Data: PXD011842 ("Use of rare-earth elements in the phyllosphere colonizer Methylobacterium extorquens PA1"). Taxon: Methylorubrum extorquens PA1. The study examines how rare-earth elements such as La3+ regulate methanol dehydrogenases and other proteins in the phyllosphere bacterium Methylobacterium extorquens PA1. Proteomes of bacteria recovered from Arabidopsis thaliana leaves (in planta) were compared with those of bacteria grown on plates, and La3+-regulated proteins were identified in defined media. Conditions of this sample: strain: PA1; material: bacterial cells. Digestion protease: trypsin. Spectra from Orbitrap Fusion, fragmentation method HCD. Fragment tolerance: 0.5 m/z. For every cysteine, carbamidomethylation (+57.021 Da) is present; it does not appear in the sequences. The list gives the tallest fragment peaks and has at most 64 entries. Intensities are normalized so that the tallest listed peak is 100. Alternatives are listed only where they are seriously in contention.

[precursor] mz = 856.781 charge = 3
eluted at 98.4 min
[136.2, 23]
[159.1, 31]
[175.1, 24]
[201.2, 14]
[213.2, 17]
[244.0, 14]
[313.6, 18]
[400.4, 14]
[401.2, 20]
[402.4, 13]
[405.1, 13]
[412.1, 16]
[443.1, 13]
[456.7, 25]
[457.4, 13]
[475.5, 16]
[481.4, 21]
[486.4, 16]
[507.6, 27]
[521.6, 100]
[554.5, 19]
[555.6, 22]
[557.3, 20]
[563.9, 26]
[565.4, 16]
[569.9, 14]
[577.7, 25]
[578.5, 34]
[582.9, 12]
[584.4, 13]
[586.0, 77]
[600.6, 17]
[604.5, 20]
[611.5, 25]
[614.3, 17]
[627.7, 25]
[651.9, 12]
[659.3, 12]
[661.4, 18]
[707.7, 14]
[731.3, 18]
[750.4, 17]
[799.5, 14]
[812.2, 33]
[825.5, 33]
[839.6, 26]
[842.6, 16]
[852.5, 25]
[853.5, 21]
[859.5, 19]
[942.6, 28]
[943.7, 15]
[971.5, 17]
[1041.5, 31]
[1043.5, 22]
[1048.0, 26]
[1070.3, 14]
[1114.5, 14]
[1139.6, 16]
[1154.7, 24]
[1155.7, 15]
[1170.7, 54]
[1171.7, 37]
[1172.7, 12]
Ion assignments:
159.1,immonium W
175.1,y1
201.2,b2
400.4,b8²⁺
456.7,b9²⁺
521.6,b10²⁺
577.7,b11²⁺
586.0,y10²⁺
707.7,y12²⁺
731.3,y6
859.5,y7
1041.5,b10
1048.0,b20²⁺
1154.7,b11
1155.7,b11+i
1170.7,y10
1171.7,y10+i
Candidate: AEQDRAGAIEILMPTIQAADLWR
Posterior probability: 99%
Monoisotopic mass: 2567.3166 Da; Intensity explained: 38%; Bond coverage: 10 of 22